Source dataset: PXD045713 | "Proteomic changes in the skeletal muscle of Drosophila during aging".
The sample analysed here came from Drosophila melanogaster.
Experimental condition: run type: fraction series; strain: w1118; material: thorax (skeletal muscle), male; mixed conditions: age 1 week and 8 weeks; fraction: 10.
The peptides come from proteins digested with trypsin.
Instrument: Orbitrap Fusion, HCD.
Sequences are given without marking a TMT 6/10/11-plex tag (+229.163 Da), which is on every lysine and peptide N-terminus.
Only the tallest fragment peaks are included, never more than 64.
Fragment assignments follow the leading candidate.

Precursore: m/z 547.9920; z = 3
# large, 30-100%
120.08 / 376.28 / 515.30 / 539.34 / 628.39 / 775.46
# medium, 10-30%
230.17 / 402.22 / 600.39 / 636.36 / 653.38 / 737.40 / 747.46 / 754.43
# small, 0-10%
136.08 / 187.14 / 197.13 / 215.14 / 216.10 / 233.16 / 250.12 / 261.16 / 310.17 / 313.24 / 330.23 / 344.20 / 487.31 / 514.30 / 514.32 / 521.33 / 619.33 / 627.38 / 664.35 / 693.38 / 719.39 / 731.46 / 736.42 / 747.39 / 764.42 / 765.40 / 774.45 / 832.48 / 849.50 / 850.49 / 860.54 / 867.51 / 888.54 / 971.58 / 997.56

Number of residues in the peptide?
It has 10 residues.

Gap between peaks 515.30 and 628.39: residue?
A residue mass of 113.08, that of leucine or isoleucine (L/I), matches the observed gap of 113.09.

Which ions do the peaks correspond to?
376.28 y1 +K, 539.34 y2 +Y, 653.38 y3 +N, 754.43 y4 +T, 867.51 y5 +L, 402.22 b2 +GD, 515.30 b3 +L, 628.39 b4 +L, 775.46 b5 +F, 888.54 b6 +L, 521.33 y2-18, 636.36 y3-17, 736.42 y4-18, 737.40 y4-17, 849.50 y5-18, 850.49 y5-17, 997.56 y6-17, 971.58 b7-18, 487.31 a3, 600.39 a4, 747.46 a5, 860.54 a6, 187.14 int. LT-28, 197.13 int. LT-18, 215.14 int. LT, 216.10 int. TN, 233.16 int. LF-28, 261.16 int. LF, 120.08 immonium F, 136.08 immonium Y, 230.17 intact tag

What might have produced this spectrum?
GDLLFLTNYK
Assignment confidence: 99%
Also possible: none